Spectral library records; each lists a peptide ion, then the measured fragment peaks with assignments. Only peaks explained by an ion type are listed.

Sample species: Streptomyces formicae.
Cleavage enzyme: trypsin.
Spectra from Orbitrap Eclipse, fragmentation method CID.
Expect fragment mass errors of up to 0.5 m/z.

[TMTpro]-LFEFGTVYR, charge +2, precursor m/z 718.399
1018.5	100 "y8"
742.3	82 "y6"
694.4	79 "b3"
418.3	48 "b1"
709.3	42 "parent-18^2+"
1098.6	37 "b7"
1261.6	35 "b8"
999.6	28 "b6"
565.4	20 "b2"
390.3	19 "a1"
1080.6	18 "b7-18"
1019.5	17 "y8 13C"
981.5	17 "b6-18"
871.4	17 "y7"
841.5	16 "b4"
695.3	14 "b3 13C"
743.3	13 "y6 13C"
321.2	13 "y2-17"
595.3	10 "y5"
1262.5	9 "b8 13C"
898.7	7 "b5"
Chance of being right: 99%

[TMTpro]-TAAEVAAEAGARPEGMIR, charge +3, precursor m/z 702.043
529.3	100 "y10^2+"
966.0	69 "b17^2+"
476.2	64 "y4"
677.4	56 "b4"
1047.5	39 "b8"
815.4	38 "b14^2+"
908.9	37 "b16^2+"
969.5	29 "y9-17"
424.2	25 "b6^2+"
714.4	25 "y14^2+"
388.7	25 "b5^2+"
776.5	25 "b5"
849.9	21 "y17^2+"
847.4	16 "b6"
1048.6	11 "b8 13C"
814.3	11 "y16^2+"
548.4	10 "b3"
406.2	10 "b1"
684.4	10 "y6-18"
678.3	8 "b4 13C"
848.4	6 "b6 13C"
843.4	5 "b15^2+"
1057.5	5 "y10"
Chance of being right: 99%

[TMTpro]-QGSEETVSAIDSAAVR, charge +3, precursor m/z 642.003
588.2	100 "b9-18^2+"
731.4	80 "y7"
875.9	55 "b15^2+"
618.3	54 "y6"
889.5	54 "y9"
732.4	41 "y7 13C"
345.2	38 "y3"
552.7	36 "b8-18^2+"
781.3	35 "b13-18^2+"
561.8	30 "b8^2+"
619.3	26 "y6 13C"
503.3	23 "y5"
654.3	23 "b10^2+"
802.5	23 "y8"
790.3	21 "b13^2+"
274.1	20 "y2"
416.3	17 "y4"
754.8	16 "b12^2+"
803.5	15 "y8 13C"
1035.6	11 "b7"
597.2	11 "b9^2+"
825.8	10 "b14^2+"
504.2	10 "y5 13C"
918.4	8 "b6-18"
1036.5	7 "b7 13C"
Chance of being right: 99%